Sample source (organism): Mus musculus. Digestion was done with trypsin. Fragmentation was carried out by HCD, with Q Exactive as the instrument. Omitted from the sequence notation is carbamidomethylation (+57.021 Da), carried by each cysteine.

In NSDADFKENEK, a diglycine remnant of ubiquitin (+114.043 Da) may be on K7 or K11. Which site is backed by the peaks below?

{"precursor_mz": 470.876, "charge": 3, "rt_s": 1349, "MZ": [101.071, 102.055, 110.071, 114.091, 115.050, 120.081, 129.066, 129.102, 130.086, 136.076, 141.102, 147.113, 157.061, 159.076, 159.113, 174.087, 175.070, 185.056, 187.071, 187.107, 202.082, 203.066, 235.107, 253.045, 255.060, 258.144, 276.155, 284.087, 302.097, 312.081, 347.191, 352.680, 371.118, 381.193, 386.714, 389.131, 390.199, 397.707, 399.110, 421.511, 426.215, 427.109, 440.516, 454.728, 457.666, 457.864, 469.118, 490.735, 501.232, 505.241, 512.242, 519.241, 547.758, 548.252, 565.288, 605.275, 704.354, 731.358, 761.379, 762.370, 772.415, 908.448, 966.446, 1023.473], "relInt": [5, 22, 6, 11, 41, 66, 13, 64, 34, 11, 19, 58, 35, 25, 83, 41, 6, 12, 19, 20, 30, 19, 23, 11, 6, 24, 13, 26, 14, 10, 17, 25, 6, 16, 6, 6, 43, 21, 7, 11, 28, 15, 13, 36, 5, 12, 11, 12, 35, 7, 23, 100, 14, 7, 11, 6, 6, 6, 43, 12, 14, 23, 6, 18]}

The answer is K7, corresponding to NSDADFK[+114.0429]ENEK. ion(s): y(1) at 147.113, y(2) at 276.155 and y(4) at 519.241 | fits: K7 | does not fit: K11.

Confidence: 99%
Peak assignments: 102.055 immonium E | 120.081 immonium F | 129.102 y(1)-H2O | 130.086 y(1)-NH3 | 147.113 y(1) | 159.076 internal-DA-CO | 174.087 a(2) | 175.070 internal-SD-CO | 185.056 b(2)-NH3 | 187.071 internal-DA | 202.082 b(2) | 203.066 internal-SD | 258.144 y(2)-H2O | 276.155 y(2) | 302.097 internal-DAD | 371.118 b(4)-NH3 | 381.193 y(5)(2+) | 389.131 internal-SDAD | 390.199 y(3) | 454.728 y(6)(2+) | 501.232 y(4)-H2O | 505.241 internal-DFK[+114.0429] | 512.242 y(7)(2+) | 519.241 y(4) | 547.758 y(8)(2+) | 605.275 y(9)(2+) | 761.379 y(5) | 908.448 y(6) | 1023.473 y(7)